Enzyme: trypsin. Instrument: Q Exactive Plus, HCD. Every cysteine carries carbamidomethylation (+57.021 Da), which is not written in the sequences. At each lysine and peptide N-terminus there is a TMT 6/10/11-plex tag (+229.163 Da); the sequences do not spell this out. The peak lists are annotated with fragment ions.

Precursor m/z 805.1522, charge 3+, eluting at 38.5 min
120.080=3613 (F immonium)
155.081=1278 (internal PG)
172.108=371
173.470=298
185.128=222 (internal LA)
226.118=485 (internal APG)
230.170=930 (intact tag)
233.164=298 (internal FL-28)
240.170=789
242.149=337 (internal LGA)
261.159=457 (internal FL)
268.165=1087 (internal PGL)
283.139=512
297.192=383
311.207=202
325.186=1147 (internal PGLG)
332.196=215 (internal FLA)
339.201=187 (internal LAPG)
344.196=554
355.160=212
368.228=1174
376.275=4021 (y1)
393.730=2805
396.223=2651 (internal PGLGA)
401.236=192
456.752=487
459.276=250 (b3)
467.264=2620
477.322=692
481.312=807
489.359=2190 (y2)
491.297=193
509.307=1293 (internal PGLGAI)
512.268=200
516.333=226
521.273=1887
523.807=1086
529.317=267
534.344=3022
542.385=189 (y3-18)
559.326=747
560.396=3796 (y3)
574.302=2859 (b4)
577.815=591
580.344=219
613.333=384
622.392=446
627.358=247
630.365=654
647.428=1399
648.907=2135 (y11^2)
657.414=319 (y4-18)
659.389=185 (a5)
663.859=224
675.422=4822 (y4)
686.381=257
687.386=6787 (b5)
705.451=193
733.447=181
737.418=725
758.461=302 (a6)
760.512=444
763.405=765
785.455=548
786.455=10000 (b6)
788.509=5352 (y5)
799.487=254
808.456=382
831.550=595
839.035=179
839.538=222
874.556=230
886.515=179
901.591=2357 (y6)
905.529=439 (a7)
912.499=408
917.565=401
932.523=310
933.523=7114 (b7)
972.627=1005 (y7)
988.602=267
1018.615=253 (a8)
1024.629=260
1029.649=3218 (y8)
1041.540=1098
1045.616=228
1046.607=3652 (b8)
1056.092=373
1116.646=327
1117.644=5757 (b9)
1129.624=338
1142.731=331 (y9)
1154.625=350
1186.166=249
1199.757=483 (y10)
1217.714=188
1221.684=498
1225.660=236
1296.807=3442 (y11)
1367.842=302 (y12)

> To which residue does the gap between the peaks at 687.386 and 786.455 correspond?
The difference is 99.069, which corresponds to valine (V), residue mass 99.068.

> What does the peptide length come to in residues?
The peptide is 20 residues long.

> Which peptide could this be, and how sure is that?
SAADIVFLAPGLGAIIDALK
P(correct): 0.99
Also possible: none

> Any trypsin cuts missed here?
None were missed.

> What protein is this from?
Plasma membrane ATPase (CTHT_0008510, G0S027, Chaetomium thermophilum), residues 657 to 676.